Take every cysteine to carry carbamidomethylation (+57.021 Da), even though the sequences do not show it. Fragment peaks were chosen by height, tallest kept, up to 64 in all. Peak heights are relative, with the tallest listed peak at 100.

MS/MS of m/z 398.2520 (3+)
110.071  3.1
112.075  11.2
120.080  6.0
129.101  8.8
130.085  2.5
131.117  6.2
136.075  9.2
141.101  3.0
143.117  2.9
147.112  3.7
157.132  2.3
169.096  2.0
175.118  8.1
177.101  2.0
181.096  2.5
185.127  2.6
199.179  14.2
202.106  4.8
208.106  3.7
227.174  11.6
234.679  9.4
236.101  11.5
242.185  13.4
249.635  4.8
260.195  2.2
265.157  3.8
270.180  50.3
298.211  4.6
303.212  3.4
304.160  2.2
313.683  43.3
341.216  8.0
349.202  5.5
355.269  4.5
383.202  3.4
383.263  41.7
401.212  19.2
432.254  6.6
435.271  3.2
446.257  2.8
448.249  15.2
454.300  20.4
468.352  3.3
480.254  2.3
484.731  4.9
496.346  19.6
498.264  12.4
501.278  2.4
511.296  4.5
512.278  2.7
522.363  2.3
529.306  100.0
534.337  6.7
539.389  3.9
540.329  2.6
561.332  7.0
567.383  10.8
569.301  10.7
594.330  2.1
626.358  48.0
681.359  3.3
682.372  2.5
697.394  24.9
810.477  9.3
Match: IK[Formyl]IIAPPERK (tentative, 45%); or [Formyl]-IKIIAPPERK (tentative, 45%)
Assignments (best match): 129.10 (y1-H2O), 130.09 (y1-NH3), 141.10 (AP-CO internal), 147.11 (y1), 157.13 (IA-CO internal), 169.10 (AP internal), 185.13 (IA internal), 199.18 (II-CO internal), 227.17 (II internal), 242.19 (a2), 265.16 (y4++), 270.18 (b2), 298.21 (IIA internal), 303.21 (y2), 313.68 (y5++), 349.20 (y6++), 355.27 (a3), 383.20 (PER internal), 383.26 (b3), 432.25 (y3), 454.30 (K[Formyl]IIA internal), 468.35 (a4), 480.25 (PPER internal), 496.35 (b4), 511.30 (y4-H2O), 512.28 (y4-NH3), 529.31 (y4), 539.39 (a5), 540.33 (y9++), 567.38 (b5), 626.36 (y5), 697.39 (y6), 810.48 (y7)

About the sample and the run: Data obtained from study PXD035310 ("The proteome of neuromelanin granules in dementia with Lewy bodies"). In terms of species, the sample is from Homo sapiens. Enzyme: trypsin. Fragmentation: HCD; instrument: Orbitrap Fusion Lumos.